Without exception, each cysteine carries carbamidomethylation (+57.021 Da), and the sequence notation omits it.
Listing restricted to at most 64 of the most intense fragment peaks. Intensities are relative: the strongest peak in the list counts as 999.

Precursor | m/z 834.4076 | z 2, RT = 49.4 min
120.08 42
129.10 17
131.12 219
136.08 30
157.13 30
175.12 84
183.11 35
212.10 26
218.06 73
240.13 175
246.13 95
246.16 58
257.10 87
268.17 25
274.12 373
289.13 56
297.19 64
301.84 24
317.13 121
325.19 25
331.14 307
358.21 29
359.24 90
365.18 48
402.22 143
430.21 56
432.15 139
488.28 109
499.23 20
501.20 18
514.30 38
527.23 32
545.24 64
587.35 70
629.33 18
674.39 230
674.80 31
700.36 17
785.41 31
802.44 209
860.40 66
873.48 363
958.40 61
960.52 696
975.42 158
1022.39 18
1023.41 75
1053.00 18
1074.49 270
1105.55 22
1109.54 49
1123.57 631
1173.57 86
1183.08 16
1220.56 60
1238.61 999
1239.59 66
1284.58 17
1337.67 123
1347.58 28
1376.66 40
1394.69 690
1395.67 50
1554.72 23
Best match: LCGVDYSAQSVELAR - near certain, 99%
Formula: C70H114N20O25S
Calculated mass: 1666.7985 Da
Precursor error: +1.3 ppm
Cleavages seen: 14 of 14
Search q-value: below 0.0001
Observed mass: 1666.801 Da
What each peak is: immonium Y at 136.08; y1 at 175.12; int. CG at 218.06; a2 at 246.13; y2 at 246.16; b2 at 274.12; int. CGV at 317.13; b3 at 331.14; y3 at 359.24; a4 at 402.22; b4 at 430.21; int. CGVD at 432.15; y4 at 488.28; b5-H2O at 527.23; b5 at 545.24; y5 at 587.35; y6 at 674.39; y7-NH3 at 785.41; y7 at 802.44; y8 at 873.48; y9 at 960.52; y10 at 1123.57; y11 at 1238.61; y12 at 1337.67; y13 at 1394.69; y14 at 1554.72

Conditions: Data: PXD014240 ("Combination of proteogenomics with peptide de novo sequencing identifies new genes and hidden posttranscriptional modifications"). The sample is from Sordaria macrospora. Experimental condition: strain: R19027 (wild type); genotype: wild type; genome: PRJNA391581; material: mycelium; time: 7 days; medium: BMM liquid medium; method: trypsin digestion, pH 8. Proteolysis was carried out with trypsin.